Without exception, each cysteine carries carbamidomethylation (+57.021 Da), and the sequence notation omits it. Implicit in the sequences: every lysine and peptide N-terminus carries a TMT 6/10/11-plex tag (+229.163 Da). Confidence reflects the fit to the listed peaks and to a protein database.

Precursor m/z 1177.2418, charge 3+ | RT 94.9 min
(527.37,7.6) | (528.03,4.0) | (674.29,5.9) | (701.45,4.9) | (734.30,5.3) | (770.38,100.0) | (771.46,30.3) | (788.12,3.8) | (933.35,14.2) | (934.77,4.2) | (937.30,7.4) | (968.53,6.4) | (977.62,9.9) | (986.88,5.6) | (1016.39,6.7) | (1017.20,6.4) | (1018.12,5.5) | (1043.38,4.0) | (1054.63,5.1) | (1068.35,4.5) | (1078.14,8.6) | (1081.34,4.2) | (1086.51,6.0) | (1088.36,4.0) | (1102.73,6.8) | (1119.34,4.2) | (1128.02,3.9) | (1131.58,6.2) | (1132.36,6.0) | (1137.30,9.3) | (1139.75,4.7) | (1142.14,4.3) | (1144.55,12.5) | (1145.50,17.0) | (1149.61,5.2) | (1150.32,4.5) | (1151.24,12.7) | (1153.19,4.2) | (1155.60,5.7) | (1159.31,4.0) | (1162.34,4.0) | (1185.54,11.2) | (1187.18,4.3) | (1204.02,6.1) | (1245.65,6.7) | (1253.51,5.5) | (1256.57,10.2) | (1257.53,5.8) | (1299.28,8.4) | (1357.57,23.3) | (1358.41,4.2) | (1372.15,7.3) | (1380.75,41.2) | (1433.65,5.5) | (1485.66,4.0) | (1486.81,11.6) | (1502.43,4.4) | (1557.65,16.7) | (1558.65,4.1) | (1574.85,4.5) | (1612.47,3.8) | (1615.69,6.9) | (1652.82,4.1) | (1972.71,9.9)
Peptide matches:
  SPIFGPEEVN[Deamidated]SVEGNSVSITCYYPPTSVNR | favoured, 70%
  SPIFGPEEVNSVEGN[Deamidated]SVSITCYYPPTSVNR | outside chance, 10%
  something unlisted | outside chance, 20%
Species: Homo sapiens
Peak assignments (best match): 770.38 y7, 933.35 y8, 1256.57 y10, 1357.57 y11, 1557.65 y13, 1502.43 y27(2+), 527.37 b3, 674.29 b4, 1086.51 b8, 1185.54 b9, 1486.81 b12, 1615.69 b13, 937.30 b16(2+), 1972.71 b17, 986.88 b17(2+), 1137.30 b20(2+), 1299.28 b22(2+), 1380.75 b23(2+), 1078.14 b19-H2O(2+), 771.46 y7 13C, 1257.53 y10 13C, 1358.41 y11 13C

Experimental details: The sample was sourced from Homo sapiens. Exploratory study of the host proteome in bronchoalveolar lavage fluid supernatant from tuberculosis patients, comparing active pretreatment TB cases with clinically cured patients at the end of standard 6-month therapy (one of whom later relapsed). All ten patient samples were multiplexed in a single TMT 10-plex set and fractionated into 10 fractions before LC-MS. Recorded for this sample: material: bronchoalveolar lavage fluid supernatant; mixed groups: active TB pretreatment and end of treatment in one TMT set; extract: albumin and IgG depleted, C18 StageTip fractionated peptides; fraction: fraction 4. Peptides were produced with trypsin as the protease. Measured on Orbitrap Fusion Lumos (CID). Fragment masses are of low resolution, good to about 0.5 m/z.